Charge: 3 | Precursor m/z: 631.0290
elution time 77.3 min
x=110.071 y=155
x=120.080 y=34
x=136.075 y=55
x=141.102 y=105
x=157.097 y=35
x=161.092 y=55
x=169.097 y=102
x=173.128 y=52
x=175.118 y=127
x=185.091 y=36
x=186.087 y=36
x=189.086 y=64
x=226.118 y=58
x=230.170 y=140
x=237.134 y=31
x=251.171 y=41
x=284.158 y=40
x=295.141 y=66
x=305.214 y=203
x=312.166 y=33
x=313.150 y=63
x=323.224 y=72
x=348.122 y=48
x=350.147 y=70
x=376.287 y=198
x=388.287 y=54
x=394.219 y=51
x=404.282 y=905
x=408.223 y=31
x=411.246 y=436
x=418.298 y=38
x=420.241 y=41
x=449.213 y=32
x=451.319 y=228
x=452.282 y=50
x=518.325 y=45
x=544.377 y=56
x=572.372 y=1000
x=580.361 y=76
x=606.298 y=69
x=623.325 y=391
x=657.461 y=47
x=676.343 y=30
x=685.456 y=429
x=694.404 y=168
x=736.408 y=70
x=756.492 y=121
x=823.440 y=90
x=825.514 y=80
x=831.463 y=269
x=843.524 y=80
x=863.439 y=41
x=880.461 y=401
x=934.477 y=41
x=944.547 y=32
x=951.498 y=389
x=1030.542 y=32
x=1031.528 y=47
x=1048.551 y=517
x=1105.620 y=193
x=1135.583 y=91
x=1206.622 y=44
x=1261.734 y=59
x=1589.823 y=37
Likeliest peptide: (+304.21)-VPALASPAGSLPDHVR
P(correct): 0.99
Mods: a TMTpro tag on the N-terminus; Mass error: +0.2 ppm; Cleavages seen: 12 of 15; Order taken from the database: P2-A3, P12-D13, H14-V15
Ion assignments: immonium H (110.071); PA-CO internal (141.102); SP-CO internal (157.097); PA internal (169.097); y1 (175.118); SP internal (185.091); PAG internal (226.118); HV internal (237.134); whole tag (305.214); y5++ (312.166); SPAG internal (313.150); PDH internal (350.147); a1 (376.287); y3-NH3 (394.219); b1 (404.282); y3 (411.246); PDHV internal (449.213); a3 (544.377); b3 (572.372); y5-NH3 (606.298); y5 (623.325); a4 (657.461); b4 (685.456); y6 (736.408); b5 (756.492); y7 (823.440); b6-H2O (825.514); b6 (843.524); y8-NH3 (863.439); y8 (880.461); y9-NH3 (934.477); y9 (951.498); y10-H2O (1030.542); y10-NH3 (1031.528); y10 (1048.551); y11 (1135.583); y12 (1206.622)

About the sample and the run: Species sampled: Mus musculus. Sample details: material: chondrocytes; extract: total protein (unenriched); fraction: 09. Peptides were generated by digestion with trypsin. Source instrument: Orbitrap Fusion Lumos.